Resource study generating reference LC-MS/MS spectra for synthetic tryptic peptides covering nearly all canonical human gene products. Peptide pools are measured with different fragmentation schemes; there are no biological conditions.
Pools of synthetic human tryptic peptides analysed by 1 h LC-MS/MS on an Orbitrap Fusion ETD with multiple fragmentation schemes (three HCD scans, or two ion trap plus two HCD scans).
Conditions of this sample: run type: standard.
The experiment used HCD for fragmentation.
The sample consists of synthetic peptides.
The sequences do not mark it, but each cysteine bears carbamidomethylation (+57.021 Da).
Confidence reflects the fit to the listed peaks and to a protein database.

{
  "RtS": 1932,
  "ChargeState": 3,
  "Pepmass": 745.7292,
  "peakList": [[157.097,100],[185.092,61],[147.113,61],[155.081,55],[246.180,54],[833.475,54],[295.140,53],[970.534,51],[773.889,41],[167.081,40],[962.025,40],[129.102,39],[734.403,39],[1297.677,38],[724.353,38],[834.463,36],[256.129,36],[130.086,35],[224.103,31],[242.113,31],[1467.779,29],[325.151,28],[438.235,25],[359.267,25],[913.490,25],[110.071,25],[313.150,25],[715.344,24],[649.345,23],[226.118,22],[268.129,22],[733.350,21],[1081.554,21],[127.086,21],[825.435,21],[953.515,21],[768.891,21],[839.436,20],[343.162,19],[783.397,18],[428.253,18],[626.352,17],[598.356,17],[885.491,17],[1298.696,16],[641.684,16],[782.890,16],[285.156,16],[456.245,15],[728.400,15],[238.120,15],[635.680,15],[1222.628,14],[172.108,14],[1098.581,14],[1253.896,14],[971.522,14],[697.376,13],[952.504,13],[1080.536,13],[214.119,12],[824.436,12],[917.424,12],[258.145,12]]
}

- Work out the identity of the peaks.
  m/z 147.11: y1
m/z 246.18: y2
m/z 359.27: y3
m/z 833.48: y9
m/z 970.53: y10
m/z 1098.58: y11
m/z 1297.68: y13
m/z 649.35: y13++
m/z 1467.78: y15
m/z 734.40: y15++
m/z 834.46: y17++
m/z 913.49: y19++
m/z 962.03: y20++
m/z 226.12: b3
m/z 313.15: b4
m/z 773.89: b17++
m/z 129.10: y1-H2O
m/z 130.09: y1-NH3
m/z 952.50: y10-H2O
m/z 953.52: y10-NH3
m/z 1081.55: y11-NH3
m/z 697.38: y14-NH3++
m/z 295.14: b4-H2O
m/z 285.16: a4
m/z 127.09: internal GP-CO
m/z 155.08: internal GP
m/z 157.10: internal PS-CO
m/z 167.08: internal PS-H2O
m/z 185.09: internal PS
m/z 224.10: internal GPS-H2O
m/z 238.12: internal PGT-H2O
m/z 242.11: internal GPS
m/z 256.13: internal PGT
m/z 258.15: internal SLG
m/z 343.16: internal SPGT
m/z 456.25: internal PGTSL
m/z 110.07: Imm-H

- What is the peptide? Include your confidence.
  AGPSPGTSLGLAQQHSGGSSVLVK
P(correct): 99%

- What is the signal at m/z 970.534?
  The signal at m/z 970.534 is annotated y10: the last 10 residues (HSGGSSVLVK), charge 1+.

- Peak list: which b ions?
  b3, b4 and b17.

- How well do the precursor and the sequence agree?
  Computed m/z 745.7291, giving +0.1 ppm error.